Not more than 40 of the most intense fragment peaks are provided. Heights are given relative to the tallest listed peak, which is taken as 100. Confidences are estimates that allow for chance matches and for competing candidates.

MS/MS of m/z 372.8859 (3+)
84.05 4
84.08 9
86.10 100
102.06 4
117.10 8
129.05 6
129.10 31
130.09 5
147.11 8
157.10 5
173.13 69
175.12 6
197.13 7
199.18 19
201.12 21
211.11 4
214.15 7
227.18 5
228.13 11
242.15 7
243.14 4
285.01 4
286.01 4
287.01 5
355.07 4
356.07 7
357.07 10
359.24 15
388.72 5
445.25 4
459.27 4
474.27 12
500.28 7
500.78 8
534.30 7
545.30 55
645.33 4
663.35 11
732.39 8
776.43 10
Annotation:
147.11: y1
534.30: y4
663.35: y5
776.43: y6
388.72: y6(2+)
228.13: b2
129.10: y1-H2O
130.09: y1-NH3
459.27: y3-H2O
645.33: y5-H2O
500.28: y8-H2O(2+)
500.78: y8-NH3(2+)
211.11: b2-NH3
84.05: immonium E-H2O
84.08: immonium K-NH3
86.10: immonium L/I
102.06: immonium E
Potential peptides: {"VQILEGW(+15.99)KK": "moderate"}

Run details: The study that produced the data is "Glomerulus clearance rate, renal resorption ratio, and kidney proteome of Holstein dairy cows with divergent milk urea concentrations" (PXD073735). The sample originates from Bos taurus. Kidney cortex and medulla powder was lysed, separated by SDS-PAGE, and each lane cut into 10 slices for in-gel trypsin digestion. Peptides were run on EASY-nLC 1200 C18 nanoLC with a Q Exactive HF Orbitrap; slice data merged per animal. Recorded for this sample: strain: German Holstein; material: kidney cortex and medulla; medium: total mixed ration, 15% crude protein. The enzyme used for digestion was trypsin. Tandem mass spectra were obtained on Q Exactive HF.